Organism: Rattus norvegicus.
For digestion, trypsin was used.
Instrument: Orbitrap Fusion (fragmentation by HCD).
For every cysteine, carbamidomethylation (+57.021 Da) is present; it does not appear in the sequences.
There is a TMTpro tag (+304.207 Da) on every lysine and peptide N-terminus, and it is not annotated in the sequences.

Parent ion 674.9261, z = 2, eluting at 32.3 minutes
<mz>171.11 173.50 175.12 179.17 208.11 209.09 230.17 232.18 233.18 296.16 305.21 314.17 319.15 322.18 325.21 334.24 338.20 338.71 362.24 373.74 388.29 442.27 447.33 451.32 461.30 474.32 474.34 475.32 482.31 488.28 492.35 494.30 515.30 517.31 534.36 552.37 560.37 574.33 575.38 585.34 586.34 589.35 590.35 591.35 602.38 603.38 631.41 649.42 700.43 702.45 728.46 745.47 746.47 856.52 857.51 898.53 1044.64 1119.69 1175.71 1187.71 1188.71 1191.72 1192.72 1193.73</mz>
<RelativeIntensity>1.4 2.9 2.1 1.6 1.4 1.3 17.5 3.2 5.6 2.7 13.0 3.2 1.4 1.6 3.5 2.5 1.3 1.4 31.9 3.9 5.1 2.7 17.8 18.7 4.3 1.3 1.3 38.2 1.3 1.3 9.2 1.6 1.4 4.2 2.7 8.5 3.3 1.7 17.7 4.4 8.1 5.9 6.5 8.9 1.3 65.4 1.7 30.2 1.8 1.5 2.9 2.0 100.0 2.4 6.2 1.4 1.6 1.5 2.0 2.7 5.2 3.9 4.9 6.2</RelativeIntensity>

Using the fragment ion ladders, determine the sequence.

Precursor: m/z 674.9261; charge: 2+; neutral mass: 1347.838 Da.

y ions, from the C-terminus, starting at water plus a proton (19.018):
y1 451.32: +432.30 = K(+304.21)
y2 552.37: +101.05 = T
y3 649.42: +97.05 = P
y4 746.47: +97.05 = P
MH+ - last y ion: 602.37 = an open gap

With a proton (1.007) as the starting point, the b ladder from the N-terminus reads:
b1 362.24: +361.23 = G with the terminal +304.21
b2 475.32: +113.08 = L/I
b3 603.38: +128.06 = Q
b4 700.43: +97.05 = P
b6 898.53: +198.10 = a gap that may be P + T (this step gives no order)
The whole peptide (MH+ - H2O) lies 432.30 above the last b ion, matching K(+304.21)

Assigned peptide GLQPPTK, theoretical mass 1347.837 Da. Telling L from I takes more than these masses.

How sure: secure, 99%
Peak labels: 296.16 is int. PPT, 305.21 is tag ion, 334.24 is a1, 362.24 is b1, 373.74 is y4^2, 447.33 is a2, 451.32 is y1, 475.32 is b2, 534.36 is y2-H2O, 552.37 is y2, 575.38 is a3, 603.38 is b3, 631.41 is y3-H2O, 649.42 is y3, 700.43 is b4, 728.46 is y4-H2O, 746.47 is y4, 856.52 is y5-H2O, 857.51 is y5-NH3, 898.53 is b6